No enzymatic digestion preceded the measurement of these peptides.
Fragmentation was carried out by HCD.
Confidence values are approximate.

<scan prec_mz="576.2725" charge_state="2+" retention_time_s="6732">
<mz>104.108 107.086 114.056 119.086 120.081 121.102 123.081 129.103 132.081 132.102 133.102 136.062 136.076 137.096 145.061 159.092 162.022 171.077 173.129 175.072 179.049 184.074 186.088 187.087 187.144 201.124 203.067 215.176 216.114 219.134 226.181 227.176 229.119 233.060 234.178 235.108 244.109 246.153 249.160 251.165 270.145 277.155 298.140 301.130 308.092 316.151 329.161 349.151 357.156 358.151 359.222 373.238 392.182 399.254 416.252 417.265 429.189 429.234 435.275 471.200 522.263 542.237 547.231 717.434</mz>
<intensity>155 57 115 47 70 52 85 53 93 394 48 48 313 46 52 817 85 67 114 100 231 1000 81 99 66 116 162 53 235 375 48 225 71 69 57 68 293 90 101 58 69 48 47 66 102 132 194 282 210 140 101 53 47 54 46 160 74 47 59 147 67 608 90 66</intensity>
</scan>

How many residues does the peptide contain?
10 residues long.

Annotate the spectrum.
y(1)	132.10
y(2)	219.13
b(1)	114.06
b(2)	171.08
b(3)	357.16
b(4)	471.20
b(5)	542.24
y(2)-H2O	201.12
y(3)-H2O	316.15
y(4)-H2O	429.23
a(3)	329.16
int. NAY	349.15
int. GWN	358.15
int. YID	392.18
int. GWNA	429.19
immonium Y	136.08
immonium W	159.09

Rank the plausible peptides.
[+42.0106]-AGWNAYIDSL, probability 99%

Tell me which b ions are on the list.
b1, b2, b3, b4 and b5.